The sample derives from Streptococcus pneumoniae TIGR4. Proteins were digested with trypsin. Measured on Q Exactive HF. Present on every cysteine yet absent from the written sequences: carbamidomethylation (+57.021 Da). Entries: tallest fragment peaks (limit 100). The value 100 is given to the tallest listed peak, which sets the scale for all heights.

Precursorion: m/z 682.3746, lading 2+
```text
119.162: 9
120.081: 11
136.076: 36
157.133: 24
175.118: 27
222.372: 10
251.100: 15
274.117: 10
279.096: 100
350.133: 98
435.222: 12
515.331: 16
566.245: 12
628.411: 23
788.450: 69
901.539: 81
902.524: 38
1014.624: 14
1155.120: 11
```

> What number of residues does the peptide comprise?
12 residues.

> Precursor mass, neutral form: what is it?
1362.735 Da, where the mass equals 2 times (m/z − 1.00728).

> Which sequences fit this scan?
YDAIICLGAVIR
Match probability: 99%

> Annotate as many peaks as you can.
y1 = 175.118, y5 = 515.331, y6 = 628.411, y7 = 788.450, y8 = 901.539, y9 = 1014.624, b2 = 279.096, b3 = 350.133, a2 = 251.100, Imm-Y = 136.076

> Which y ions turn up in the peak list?
y1, y5, y6, y7, y8 and y9.

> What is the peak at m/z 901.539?
Identity of m/z 901.539: y8 - the last 8 residues (ICLGAVIR), charge 1+.

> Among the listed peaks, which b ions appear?
b2 and b3.

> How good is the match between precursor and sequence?
Taking 682.3738 as the calculated m/z, the error equals +1.2 ppm.